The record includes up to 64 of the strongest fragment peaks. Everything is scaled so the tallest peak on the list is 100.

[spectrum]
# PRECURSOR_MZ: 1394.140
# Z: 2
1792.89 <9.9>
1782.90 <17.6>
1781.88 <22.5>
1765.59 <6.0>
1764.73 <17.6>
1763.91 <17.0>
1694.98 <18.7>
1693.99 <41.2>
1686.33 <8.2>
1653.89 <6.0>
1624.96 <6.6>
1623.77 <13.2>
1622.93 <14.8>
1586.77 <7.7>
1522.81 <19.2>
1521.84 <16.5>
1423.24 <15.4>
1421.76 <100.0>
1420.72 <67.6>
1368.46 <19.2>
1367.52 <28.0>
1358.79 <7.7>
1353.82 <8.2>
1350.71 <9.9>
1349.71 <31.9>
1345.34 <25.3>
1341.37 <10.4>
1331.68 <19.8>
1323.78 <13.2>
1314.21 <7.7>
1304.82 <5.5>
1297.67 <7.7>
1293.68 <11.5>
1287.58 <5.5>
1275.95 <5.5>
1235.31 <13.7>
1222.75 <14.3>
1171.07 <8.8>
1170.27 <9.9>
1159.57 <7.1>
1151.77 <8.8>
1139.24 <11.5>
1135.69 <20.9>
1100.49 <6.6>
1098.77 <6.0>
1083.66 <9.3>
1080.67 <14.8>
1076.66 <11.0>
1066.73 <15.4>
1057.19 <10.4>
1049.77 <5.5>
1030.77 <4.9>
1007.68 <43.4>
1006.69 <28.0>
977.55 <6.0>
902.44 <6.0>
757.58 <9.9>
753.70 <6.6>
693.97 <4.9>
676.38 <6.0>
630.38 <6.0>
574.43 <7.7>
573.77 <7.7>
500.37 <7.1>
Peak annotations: {"1006.69": "y9", "1135.69": "y10 +E", "1222.75": "y11 +S", "1323.78": "y12 +T", "1420.72": "y13 +P", "1521.84": "y14 +T", "1622.93": "y15 +T", "1693.99": "y16 +A", "1792.89": "y17 +V", "1049.77": "y20²⁺ +SAM(ox)", "1170.27": "y23²⁺ +GSP", "1781.88": "b18", "977.55": "b10-H2O", "1076.66": "b11-H2O", "1349.71": "b14-H2O", "1763.91": "b18-H2O", "1350.71": "b14-H2O M+1", "1522.81": "y14 M+1", "1623.77": "y15 M+1", "1694.98": "y16 M+1", "1764.73": "b18-H2O M+1", "1782.90": "b18 M+1"}
Assignment: DGFEGSPSAM(ox)VATTPTSEPSFVNLSDK
P(correct): 90%
Mods: oxidation on M10
Chemical formula: C119H183N29O46S
Calculated monoisotopic mass: 2786.2593 Da
Intensity explained: 44%
Backbone bonds with an ion: 11 of 26
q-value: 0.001
Order not shown by the fragments: D1-E4, G5-P7, S8-M10, P19-K27

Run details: The study covers Bathymodiolus thermophilus and Bathymodiolus azoricus. Recorded for this sample: material: gill tissue. Digested with trypsin. Fragment m/z values are accurate only to about 0.5.